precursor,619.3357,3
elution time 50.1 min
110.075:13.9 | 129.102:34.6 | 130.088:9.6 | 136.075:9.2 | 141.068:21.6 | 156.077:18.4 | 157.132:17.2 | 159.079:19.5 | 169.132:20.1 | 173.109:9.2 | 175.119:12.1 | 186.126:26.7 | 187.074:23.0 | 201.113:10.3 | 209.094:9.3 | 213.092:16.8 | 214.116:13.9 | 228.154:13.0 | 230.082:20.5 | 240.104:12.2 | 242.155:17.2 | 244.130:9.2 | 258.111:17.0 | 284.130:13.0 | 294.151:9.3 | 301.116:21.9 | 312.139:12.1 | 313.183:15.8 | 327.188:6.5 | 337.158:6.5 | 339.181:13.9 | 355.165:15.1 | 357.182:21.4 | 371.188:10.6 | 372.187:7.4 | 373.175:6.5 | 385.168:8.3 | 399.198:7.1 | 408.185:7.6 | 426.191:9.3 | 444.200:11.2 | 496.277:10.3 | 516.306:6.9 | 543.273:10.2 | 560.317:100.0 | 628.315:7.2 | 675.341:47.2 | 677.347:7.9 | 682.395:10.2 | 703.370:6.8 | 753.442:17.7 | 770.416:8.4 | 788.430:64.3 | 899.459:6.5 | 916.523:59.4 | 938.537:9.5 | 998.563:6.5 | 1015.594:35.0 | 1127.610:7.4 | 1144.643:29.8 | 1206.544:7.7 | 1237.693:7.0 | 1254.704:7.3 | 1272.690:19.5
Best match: ADNVALQEVKIDGQTVR
Confidence: very strong, 99%
Lower-ranked matches: nothing close
PTMs: none
Molecular formula: C78H134N24O28
Explained intensity: 44%
Bond coverage: 10 of 16
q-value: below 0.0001
Protein match: Large ribosomal subunit protein bL32 (rpmF, Q8NS11)
Residues: 22-38
Protein's organism: Corynebacterium glutamicum
Neutral mass: 1854.985 Da
Residues the ladder does not order: A1-D2, V4-L6, G13-V16
Fragment assignments: 159.079 a2 | 175.119 y1 | 187.074 b2 | 258.111 internal QE | 301.116 b3 | 560.317 y5 | 675.341 y6 | 770.416 y7-18 | 788.430 y7 | 916.523 y8 | 998.563 y9-17 | 1015.594 y9 | 1127.610 y10-17 | 1144.643 y10 | 1272.690 y11

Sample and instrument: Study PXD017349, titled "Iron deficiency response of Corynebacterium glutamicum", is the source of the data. The origin of the sample is Corynebacterium glutamicum ATCC 13032. Digest: trypsin. The mass spectrometer used for acquisition was TripleTOF 6600.